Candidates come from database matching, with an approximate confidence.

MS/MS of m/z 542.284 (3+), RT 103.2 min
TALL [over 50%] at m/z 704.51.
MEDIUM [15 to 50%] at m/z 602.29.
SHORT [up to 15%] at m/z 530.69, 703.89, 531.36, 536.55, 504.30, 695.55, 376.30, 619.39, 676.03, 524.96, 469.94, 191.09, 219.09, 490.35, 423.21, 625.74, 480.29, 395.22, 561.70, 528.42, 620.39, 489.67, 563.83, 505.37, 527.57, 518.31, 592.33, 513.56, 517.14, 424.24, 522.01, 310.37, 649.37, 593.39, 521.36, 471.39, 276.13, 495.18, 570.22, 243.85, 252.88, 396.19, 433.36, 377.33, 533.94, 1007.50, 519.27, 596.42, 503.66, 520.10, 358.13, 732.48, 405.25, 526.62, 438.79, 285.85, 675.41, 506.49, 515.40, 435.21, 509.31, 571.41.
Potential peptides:
* SMGFIGHYLDQK(+229.16) (0.99)
PTMs: a TMT 6/10/11-plex tag on K12
Theoretical neutral mass: 1623.8282 Da
Matched intensity: 29%
Bonds covered: 5 of 11
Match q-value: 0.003
Neutral mass: 1623.830 Da
Order not fixed by the main ion series: S1-M2, G3-F4, I5-L9
Assignments: 376.30 is y1, 504.30 is y2, 619.39 is y3, 310.37 is y3++, 602.29 is y8++, 703.89 is y10++, 219.09 is b2, 423.21 is b4, 518.31 is b5-H2O, 191.09 is a2, 395.22 is a4, 377.33 is y1 iso1, 505.37 is y2 iso1, 620.39 is y3 iso1

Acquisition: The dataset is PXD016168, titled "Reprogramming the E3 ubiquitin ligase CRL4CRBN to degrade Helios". The specimen is from Homo sapiens. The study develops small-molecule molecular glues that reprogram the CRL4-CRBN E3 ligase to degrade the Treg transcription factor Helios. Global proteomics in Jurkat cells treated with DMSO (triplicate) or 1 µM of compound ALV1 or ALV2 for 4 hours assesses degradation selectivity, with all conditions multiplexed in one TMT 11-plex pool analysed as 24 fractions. The sample: run type: fraction series; strain: Jurkat; material: cells; health: T-cell acute lymphoblastic leukemia cell line; time: 4 hours; tmt channels: vehicle (DMSO) x3, ALV1 1 µM, ALV2 1 µM; fraction: 15. Proteolysis was carried out with trypsin. Instrument = Orbitrap Fusion Lumos; fragmentation = CID. Fragment masses are of low resolution, good to about 0.5 m/z.